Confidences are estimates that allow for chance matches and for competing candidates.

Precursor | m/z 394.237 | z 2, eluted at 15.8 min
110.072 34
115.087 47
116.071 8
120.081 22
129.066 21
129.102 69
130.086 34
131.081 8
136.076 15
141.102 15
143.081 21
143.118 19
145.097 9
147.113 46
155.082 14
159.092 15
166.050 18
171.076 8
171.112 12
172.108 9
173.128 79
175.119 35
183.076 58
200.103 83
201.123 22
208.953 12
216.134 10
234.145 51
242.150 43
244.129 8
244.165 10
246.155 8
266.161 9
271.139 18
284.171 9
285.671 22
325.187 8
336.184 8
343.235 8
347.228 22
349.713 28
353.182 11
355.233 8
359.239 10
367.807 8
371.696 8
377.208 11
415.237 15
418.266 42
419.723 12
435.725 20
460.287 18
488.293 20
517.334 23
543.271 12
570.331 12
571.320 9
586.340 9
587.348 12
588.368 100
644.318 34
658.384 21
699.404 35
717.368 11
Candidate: AQAVALSK - 99%
Modifications: none
Molecular formula: C34H62N10O11
Matched intensity: 51%
Cleavages seen: 6 of 7
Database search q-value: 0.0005
Source protein: asparagine synthase (glutamine-hydrolyzing) (A0A0F7SJB0)
Measured neutral mass: 786.459 Da
Identified fragments:
147.113 → y1
234.145 → y2
347.228 → y3
418.266 → y4
517.334 → y5
588.368 → y6
200.103 → b2
271.139 → b3
129.102 → y1-H2O
130.086 → y1-NH3
216.134 → y2-H2O
201.123 → y4-NH3^2
699.404 → y7-NH3
349.713 → y7-H2O^2
183.076 → b2-NH3
353.182 → b4-NH3
172.108 → a2
143.118 → int. AV-CO
171.112 → int. AV
242.150 → int. AVA
355.233 → int. AVAL

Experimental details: Sample organism: Phaffia rhodozyma. Experimental condition: strain: CBS 6938; material: cells; time: 12 h culture; extract: K-ε-GG ubiquitin remnant peptide enrichment. The peptides result from digestion with trypsin. Spectra from Q Exactive HF-X, fragmentation method HCD.